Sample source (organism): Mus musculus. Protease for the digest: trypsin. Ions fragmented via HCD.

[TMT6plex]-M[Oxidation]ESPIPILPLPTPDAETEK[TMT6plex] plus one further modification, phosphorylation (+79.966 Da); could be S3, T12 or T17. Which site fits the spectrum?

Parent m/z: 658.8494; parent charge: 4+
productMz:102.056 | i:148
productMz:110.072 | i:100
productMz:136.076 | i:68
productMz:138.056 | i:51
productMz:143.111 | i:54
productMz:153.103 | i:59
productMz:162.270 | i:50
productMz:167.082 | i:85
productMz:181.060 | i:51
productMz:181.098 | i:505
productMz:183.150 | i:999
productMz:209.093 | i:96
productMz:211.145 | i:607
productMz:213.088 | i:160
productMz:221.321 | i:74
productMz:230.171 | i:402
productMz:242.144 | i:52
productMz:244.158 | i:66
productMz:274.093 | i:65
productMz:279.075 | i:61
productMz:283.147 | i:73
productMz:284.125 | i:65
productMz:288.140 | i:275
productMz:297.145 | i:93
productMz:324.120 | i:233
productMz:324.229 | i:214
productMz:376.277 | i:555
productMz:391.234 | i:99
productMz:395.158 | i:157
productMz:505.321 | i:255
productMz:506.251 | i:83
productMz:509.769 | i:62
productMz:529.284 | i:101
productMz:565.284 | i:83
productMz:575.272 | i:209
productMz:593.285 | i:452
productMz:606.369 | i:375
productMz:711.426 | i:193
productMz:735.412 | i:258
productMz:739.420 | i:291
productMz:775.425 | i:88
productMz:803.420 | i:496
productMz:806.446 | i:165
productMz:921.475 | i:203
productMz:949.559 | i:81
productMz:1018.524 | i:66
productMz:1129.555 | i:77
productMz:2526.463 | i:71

Putting the modification on T12 matches y3 at 606.369, y4 at 735.412 and y6 at 921.475; putting it on T17 does not. Looking at b3 at 593.285 and b5 at 803.420, the match is with T12, not with S3. The site turns out to be T12: [TMT6plex]-M[Oxidation]ESPIPILPLPT[Phospho]PDAETEK[TMT6plex].

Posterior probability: 99%
Matched peaks: 376.277: y1 | 803.420: b5 | 593.285: b3 | 230.171: intact tag | 606.369: y3 | 739.420: b5-CH4SO | 735.412: y4 | 505.321: y2 | 324.229: IPI internal | 575.272: b3-H2O | 921.475: y6 | 806.446: y5 | 102.056: imm. E | 529.284: b3-CH4SO | 775.425: a5 | 565.284: a3 | 506.251: b2 | 949.559: b7-CH4SO | 1018.524: y7 | 244.158: y2-H2O^2 | 284.125: PDA internal | 509.769: y7^2